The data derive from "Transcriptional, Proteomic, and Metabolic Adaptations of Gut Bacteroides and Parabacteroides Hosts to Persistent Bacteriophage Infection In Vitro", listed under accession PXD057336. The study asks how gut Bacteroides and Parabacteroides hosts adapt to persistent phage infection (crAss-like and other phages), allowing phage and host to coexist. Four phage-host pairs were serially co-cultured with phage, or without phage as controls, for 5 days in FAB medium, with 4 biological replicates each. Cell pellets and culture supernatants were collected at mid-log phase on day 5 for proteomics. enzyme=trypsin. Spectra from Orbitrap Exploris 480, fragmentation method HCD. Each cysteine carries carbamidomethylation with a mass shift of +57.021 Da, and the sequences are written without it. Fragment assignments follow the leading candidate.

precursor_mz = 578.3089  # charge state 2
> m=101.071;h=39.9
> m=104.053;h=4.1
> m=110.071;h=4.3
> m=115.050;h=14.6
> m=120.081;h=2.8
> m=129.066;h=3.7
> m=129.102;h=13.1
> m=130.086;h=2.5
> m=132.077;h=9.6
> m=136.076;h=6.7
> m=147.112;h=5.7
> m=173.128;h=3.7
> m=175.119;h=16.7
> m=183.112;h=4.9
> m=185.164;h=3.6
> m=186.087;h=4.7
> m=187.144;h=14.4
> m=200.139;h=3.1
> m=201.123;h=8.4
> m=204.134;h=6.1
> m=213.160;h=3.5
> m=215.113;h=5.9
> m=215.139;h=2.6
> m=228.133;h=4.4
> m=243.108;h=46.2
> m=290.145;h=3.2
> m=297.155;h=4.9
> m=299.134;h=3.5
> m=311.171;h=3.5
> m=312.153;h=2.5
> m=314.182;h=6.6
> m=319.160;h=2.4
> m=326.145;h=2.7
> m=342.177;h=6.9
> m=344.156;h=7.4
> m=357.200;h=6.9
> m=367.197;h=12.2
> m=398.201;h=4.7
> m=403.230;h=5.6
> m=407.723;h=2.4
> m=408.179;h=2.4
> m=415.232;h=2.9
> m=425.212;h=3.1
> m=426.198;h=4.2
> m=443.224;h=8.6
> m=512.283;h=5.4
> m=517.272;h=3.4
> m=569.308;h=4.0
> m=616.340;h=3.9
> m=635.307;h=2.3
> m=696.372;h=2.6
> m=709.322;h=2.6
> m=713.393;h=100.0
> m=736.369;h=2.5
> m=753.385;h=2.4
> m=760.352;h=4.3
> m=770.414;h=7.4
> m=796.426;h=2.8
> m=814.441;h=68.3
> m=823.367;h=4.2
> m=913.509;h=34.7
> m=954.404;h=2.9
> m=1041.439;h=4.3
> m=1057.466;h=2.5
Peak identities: 175.119 = y1 | 290.145 = y2 | 403.230 = y3 | 616.340 = y5 | 713.393 = y6 | 357.200 = y6²⁺ | 814.441 = y7 | 407.723 = y7²⁺ | 913.509 = y8 | 115.050 = b2 | 243.108 = b3 | 342.177 = b4 | 443.224 = b5 | 753.385 = b8 | 696.372 = y6-NH3 | 796.426 = y7-H2O | 512.283 = y9-H2O²⁺ | 425.212 = b5-H2O | 426.198 = b5-NH3 | 215.113 = a3 | 314.182 = a4 | 415.232 = a5 | 569.308 = prec-H2O²⁺ | 173.128 = internal-VT-CO | 183.112 = internal-VT-H2O | 185.164 = internal-VI-CO | 186.087 = internal-GQ | 200.139 = internal-QV-CO | 201.123 = internal-VT | 213.160 = internal-VI | 228.133 = internal-QV | 311.171 = internal-PNV | 101.071 = Q immonium
Peptide: GGQVTPNVIDR, probability 99%
Mods: none
Formula: C48H82N16O17
Calculated mass: 1154.6044 Da
Share of listed intensity explained: 74%
Backbone bonds with an ion: 8 of 10
Order not shown by the fragments: N7-V8